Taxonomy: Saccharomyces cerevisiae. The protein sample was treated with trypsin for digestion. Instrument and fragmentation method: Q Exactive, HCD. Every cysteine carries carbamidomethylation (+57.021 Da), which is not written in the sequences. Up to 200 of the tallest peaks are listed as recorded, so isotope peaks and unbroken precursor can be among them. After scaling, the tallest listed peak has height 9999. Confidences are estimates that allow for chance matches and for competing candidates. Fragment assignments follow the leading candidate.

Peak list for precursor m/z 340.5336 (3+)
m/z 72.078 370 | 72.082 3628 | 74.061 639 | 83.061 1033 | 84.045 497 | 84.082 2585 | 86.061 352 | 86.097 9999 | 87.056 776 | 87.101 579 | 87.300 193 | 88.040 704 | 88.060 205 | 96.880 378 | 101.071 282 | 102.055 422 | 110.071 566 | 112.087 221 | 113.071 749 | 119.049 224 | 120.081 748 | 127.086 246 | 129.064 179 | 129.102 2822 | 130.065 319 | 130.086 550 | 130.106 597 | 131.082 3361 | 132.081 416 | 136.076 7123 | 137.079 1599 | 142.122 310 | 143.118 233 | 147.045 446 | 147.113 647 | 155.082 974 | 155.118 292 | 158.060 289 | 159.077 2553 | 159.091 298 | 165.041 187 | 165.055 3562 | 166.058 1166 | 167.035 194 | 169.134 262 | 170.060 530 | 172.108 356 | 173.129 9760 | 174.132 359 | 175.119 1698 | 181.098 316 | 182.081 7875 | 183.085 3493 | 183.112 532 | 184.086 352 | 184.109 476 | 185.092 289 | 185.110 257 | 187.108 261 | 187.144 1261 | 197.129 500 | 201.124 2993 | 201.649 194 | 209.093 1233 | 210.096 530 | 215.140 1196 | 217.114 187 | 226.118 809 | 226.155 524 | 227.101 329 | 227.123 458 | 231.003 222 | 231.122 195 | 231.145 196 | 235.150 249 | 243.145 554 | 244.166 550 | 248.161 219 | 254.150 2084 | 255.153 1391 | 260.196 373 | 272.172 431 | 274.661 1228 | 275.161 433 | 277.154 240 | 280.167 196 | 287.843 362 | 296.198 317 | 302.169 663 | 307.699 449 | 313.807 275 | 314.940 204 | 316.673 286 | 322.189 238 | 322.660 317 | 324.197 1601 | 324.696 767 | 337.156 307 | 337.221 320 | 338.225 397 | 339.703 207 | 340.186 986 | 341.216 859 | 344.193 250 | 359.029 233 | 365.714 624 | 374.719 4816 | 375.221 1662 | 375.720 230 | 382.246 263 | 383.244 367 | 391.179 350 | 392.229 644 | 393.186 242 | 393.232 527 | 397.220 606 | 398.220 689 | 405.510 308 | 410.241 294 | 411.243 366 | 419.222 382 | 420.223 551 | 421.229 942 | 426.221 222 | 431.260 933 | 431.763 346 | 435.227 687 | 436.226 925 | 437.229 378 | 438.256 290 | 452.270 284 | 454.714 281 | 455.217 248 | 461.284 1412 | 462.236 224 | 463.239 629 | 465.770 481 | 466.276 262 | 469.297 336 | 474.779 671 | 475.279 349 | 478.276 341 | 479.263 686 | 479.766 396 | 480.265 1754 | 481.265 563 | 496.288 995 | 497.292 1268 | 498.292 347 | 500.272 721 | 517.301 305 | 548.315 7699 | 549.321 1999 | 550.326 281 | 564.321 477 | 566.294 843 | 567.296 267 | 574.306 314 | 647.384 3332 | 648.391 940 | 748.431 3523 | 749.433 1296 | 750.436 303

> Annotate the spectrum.
* 175.119 = y1 +R
* 461.284 = y4 +GTK
* 231.145 = y4^2
* 548.315 = y5 +S
* 274.661 = y5^2
* 647.384 = y6 +V
* 324.197 = y6^2
* 748.431 = y7 +T
* 374.719 = y7^2
* 431.260 = y8^2 +I
* 287.843 = y8^3
* 474.779 = y9^2 +S
* 159.077 = b2 +AS
* 365.714 = y7-H2O^2
* 465.770 = y9-H2O^2
* 254.150 = b3-H2O
* 131.082 = a2
* 244.166 = a3
* 302.169 = int(SIT)
* 72.082 = immonium V
* 74.061 = immonium T
* 84.082 = immonium K-NH3
* 86.097 = immonium L/I
* 112.087 = immonium R-NH3
* 87.101 = immonium L/I isotope
* 275.161 = y5^2 isotope
* 324.696 = y6^2 isotope
* 375.221 = y7^2 isotope
* 375.720 = y7^2 2nd isotope
* 431.763 = y8^2 isotope
* 466.276 = y9-H2O^2 isotope
* 475.279 = y9^2 isotope
* 549.321 = y5 isotope
* 550.326 = y5 2nd isotope
* 648.391 = y6 isotope
* 749.433 = y7 isotope
* 750.436 = y7 2nd isotope

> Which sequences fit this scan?
ASITVSGTKR
Assignment confidence: confident
Not ruled out: nothing close